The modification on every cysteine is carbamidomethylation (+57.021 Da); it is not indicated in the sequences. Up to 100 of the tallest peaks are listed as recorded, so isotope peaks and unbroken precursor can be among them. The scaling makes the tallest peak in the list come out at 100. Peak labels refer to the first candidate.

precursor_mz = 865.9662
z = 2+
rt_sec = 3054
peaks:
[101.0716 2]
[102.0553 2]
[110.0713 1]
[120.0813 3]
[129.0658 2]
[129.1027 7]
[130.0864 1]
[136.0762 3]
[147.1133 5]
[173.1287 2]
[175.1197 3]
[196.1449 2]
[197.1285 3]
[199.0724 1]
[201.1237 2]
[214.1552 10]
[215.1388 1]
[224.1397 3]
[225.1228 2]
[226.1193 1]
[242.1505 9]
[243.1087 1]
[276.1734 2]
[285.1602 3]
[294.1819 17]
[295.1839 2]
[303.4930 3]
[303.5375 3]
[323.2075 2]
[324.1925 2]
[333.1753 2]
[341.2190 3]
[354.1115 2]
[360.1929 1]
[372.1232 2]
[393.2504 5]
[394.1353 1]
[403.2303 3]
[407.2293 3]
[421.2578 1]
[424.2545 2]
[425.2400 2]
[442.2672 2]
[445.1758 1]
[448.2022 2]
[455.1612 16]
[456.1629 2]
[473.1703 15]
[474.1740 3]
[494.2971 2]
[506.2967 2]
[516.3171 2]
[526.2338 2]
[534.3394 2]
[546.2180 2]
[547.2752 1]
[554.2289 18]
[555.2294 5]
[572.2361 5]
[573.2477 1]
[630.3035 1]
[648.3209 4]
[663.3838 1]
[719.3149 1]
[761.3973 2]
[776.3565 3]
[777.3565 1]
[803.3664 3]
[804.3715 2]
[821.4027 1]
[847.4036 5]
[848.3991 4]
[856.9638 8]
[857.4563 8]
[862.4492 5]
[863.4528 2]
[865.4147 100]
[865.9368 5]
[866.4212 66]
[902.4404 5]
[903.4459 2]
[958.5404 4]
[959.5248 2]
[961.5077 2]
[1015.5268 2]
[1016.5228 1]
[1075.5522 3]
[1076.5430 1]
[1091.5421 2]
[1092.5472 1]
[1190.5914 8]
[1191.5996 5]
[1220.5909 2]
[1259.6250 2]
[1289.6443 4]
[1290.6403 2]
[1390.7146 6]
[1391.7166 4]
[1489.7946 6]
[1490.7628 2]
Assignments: 214.1552 (a2), 242.1505 (b2), 856.9638 (precursor-H2O²⁺), 129.1027 (y1-H2O), 1390.7146 (y13), 1489.7946 (y14), 147.1133 (y1), 648.3209 (y6), 1289.6443 (y12), 1391.7166 (y13 iso1), 341.2190 (b3), 224.1397 (b2-H2O), 102.0553 (immonium E), 424.2545 (b4-H2O), 333.1753 (y3), 324.1925 (b3-NH3), 323.2075 (b3-H2O), 101.0716 (a1), 1290.6403 (y12 iso1), 448.2022 (y4), 425.2400 (b4-NH3), 225.1228 (b2-NH3), 761.3973 (y7), 442.2672 (b4), 630.3035 (y6-H2O), 130.0864 (y1-NH3), 547.2752 (y5)
Matches:
* QIVTIDNVSLTVDGEK - 99%
Error: +4.6 ppm; Matched intensity: 19%; Neutral mass: 1729.918 Da; Residues the ladder does not order: Q1-I2, I5-S9, G14-E15

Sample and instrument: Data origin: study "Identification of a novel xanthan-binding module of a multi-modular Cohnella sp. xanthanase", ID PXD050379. The sample originates from Cohnella sp. For digestion, trypsin was used. Fragment spectra were generated by HCD and measured on Q Exactive HF.